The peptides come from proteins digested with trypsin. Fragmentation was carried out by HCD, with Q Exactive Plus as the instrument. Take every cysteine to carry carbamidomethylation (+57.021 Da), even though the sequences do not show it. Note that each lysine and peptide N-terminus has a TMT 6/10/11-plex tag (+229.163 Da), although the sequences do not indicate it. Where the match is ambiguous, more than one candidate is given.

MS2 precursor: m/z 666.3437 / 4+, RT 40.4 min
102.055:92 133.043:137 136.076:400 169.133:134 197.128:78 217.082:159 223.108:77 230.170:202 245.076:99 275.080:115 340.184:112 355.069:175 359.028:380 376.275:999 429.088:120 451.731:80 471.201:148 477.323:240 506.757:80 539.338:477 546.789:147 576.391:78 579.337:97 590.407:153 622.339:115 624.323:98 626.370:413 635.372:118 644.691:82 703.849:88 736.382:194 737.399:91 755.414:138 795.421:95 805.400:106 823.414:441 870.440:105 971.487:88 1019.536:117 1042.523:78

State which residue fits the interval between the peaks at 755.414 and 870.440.
The difference is 115.026, which corresponds to aspartate (D), residue mass 115.027.

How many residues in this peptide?
20 residues long.

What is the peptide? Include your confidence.
YTQGGSPVCNLTLATDESYK (confidence 99%)

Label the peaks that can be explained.
102.055 (imm E), 133.043 (imm C(cam)), 136.076 (imm Y), 169.133 (internal-PV-CO), 197.128 (internal-PV), 217.082 (internal-TD), 230.170 (whole tag), 245.076 (internal-DE), 275.080 (internal-CN), 376.275 (y1), 471.201 (internal-PVCN), 539.338 (y2), 622.339 (b3), 626.370 (y3), 736.382 (b5), 737.399 (y4-H2O), 755.414 (y4), 795.421 (a6), 805.400 (b6-H2O), 823.414 (b6), 870.440 (y5), 971.487 (y6), 1019.536 (b8), 1042.523 (y7)